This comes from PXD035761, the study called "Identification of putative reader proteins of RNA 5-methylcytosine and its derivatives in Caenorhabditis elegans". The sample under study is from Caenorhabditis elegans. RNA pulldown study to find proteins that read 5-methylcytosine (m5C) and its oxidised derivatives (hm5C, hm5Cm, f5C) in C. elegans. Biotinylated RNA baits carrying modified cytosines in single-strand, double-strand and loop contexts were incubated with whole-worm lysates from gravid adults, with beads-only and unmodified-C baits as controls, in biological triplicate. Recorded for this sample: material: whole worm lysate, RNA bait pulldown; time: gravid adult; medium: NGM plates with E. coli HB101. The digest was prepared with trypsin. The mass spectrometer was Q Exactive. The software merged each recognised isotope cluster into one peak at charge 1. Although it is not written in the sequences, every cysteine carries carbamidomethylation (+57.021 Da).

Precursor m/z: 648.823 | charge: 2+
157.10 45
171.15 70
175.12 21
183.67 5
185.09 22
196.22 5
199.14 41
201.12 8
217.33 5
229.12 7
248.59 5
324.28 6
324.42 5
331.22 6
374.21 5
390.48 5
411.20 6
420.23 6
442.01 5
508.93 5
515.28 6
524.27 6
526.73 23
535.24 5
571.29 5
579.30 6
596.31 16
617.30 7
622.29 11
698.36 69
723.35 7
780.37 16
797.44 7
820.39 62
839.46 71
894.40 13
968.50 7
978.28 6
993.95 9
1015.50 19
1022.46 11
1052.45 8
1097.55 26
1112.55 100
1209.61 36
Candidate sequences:
1) SPPSMVPNSPQR (near certain)
PTMs: none
Calculated monoisotopic mass: 1295.6292 Da
Cleavages seen: 6 of 11
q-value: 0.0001
Protein: Branchpoint-bridging protein (sfa-1, G5EF97)
Residues: 136-147
Protein's organism: Caenorhabditis elegans
Annotated peaks: y1 175.12, y6 698.36, y7 797.44, y9 1015.50, y10 1112.55, y11 1209.61, b2 185.09, y11-H2O++ 596.31, a2 157.10